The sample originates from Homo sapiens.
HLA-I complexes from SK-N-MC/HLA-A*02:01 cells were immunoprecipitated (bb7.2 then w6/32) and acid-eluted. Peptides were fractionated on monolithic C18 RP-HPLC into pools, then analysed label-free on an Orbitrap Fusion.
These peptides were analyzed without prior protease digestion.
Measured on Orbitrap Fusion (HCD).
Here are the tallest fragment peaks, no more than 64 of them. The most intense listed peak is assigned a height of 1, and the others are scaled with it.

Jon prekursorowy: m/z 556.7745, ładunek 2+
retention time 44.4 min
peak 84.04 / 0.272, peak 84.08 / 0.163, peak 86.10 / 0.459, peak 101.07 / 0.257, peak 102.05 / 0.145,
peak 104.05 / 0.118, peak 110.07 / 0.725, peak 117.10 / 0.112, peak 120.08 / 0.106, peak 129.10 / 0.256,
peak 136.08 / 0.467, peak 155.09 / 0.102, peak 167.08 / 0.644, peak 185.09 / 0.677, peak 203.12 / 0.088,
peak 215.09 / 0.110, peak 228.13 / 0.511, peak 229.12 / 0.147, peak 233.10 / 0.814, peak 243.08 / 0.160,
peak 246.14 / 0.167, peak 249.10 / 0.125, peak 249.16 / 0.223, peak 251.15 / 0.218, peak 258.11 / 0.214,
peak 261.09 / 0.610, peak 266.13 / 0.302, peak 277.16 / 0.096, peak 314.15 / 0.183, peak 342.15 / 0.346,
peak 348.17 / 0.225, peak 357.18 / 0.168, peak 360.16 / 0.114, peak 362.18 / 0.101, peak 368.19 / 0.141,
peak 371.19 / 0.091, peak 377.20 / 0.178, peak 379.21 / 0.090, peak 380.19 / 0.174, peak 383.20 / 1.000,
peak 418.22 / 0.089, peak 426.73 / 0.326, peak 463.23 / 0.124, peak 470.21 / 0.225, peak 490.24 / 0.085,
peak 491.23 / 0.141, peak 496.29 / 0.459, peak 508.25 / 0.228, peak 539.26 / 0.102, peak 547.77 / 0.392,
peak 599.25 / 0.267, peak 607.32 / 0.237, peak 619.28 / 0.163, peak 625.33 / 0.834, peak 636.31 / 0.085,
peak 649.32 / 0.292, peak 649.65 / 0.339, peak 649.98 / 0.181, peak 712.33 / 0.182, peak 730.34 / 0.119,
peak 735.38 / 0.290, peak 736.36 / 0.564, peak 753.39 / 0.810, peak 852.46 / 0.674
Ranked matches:
  EMVQEIHQV (confidence 99%)
Mods: none
Elemental formula: C47H77N13O16S
Calculated monoisotopic mass: 1111.5332 Da
Precursor mass error: +1.1 ppm
Cleavages seen: 6 of 8
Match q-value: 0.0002
Precursor neutral mass: 1111.534 Da
Annotation: 84.04 Imm-E-H2O, 86.10 Imm-L/I, 101.07 Imm-Q, 102.05 a1+, 104.05 Imm-M, 110.07 Imm-H, 228.13 y2-H2O+, 229.12 y2-NH3+, 233.10 a2+, 243.08 b2-H2O+, 246.14 y2+, 251.15 IH internal, 258.11 QE internal, 261.09 b2+, 266.13 HQ internal, 342.15 b3-H2O+, 357.18 VQE internal, 360.16 b3+, 362.18 EIH-H2O internal, 368.19 y6-H2O++, 371.19 QEI internal, 377.20 y6++, 379.21 IHQ internal, 380.19 EIH internal, 383.20 y3+, 418.22 y7-NH3++, 426.73 y7++, 470.21 b4-H2O+, 496.29 y4+, 508.25 QEIH internal, 547.77 p-H2O++, 599.25 b5-H2O+, 607.32 y5-H2O+, 625.33 y5+, 712.33 b6-H2O+, 730.34 b6+, 735.38 y6-H2O+, 736.36 y6-NH3+, 753.39 y6+, 852.46 y7+